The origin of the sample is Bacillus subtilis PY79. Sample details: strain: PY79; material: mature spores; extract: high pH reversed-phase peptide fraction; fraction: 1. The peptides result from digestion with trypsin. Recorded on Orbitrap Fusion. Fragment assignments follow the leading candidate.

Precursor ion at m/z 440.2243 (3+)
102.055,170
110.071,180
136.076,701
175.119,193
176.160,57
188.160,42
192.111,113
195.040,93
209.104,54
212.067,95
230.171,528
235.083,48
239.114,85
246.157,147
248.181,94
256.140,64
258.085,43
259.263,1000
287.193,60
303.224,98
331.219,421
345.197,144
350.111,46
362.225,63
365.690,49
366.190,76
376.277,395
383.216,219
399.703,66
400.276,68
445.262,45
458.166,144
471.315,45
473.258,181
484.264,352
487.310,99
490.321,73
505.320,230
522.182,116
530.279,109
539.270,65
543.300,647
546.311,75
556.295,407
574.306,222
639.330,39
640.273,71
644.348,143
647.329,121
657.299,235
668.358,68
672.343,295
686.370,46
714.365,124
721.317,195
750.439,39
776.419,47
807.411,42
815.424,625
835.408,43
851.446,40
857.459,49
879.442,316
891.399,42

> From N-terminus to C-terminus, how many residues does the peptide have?
A total of 9 residues.

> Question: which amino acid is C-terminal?
R, arginine.

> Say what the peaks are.
y1 +R (175.119), y2 +A (246.157), y3 +H (383.216), y3^2 (192.111), y4 +T (484.264), y5 +Y (647.329), y7 +DE (891.399), b1 +(+229.16)-T (331.219), b3 +PD (543.300), b4 +E (672.343), b5 +Y (835.408), y3-17 (366.190), a1 (303.224), a2 (400.276), a4 (644.348), a5 (807.411), Imm-E (102.055), Imm-H (110.071), Imm-Y (136.076), tag ion (230.171)

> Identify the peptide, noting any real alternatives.
  (+229.16)-TPDEYTHAR (99%)

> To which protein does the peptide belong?
Guanosine import ATP-binding protein NupO (nupO, O05253), residues 392 to 400.